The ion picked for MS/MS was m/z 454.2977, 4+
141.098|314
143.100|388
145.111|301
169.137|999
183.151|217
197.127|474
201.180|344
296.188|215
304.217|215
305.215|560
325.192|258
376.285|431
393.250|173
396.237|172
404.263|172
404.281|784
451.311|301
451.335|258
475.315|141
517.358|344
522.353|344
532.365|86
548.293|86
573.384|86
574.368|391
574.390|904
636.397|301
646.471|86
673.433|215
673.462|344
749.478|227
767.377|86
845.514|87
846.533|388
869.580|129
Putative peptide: [+304.2054]-VLGVPVVPLNAK[+304.2054], probability 99%
Formula: C71[13C]14H148N20[15N]2O20; Monoisotopic mass: 1813.1651 Da; Bonds covered: 10 of 11; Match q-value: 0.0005; From protein: Ferrous iron transport protein B (TEU_08880, A0A097QVD5); Residues: 137-148; Organism: Thermococcus eurythermalis; Residues whose order the peaks leave open: P5-V6
Interpreted peaks: {"int(VP-CO)": 169.137, "int(VP)": 197.127, "tag ion": 305.215, "int(PLN)": 325.192, "a1": 376.285, "int(PVVP)": 393.250, "b1": 404.281, "y1": 451.311, "b2": 517.358, "y2": 522.353, "b3": 574.390, "y3": 636.397, "b4": 673.462, "y4": 749.478, "y5": 846.533, "b6": 869.580}

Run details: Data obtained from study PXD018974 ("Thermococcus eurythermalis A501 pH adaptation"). The biological source of the sample is Thermococcus eurythermalis. The sample: strain: A501; material: cells; medium: Thermococcales rich medium; time: mid-exponential phase; mixed conditions: pH 4, pH 7 (control), pH 9; genome: CP008887-CP008888. Proteins were cut into peptides with trypsin. Spectrometer: TripleTOF 5600.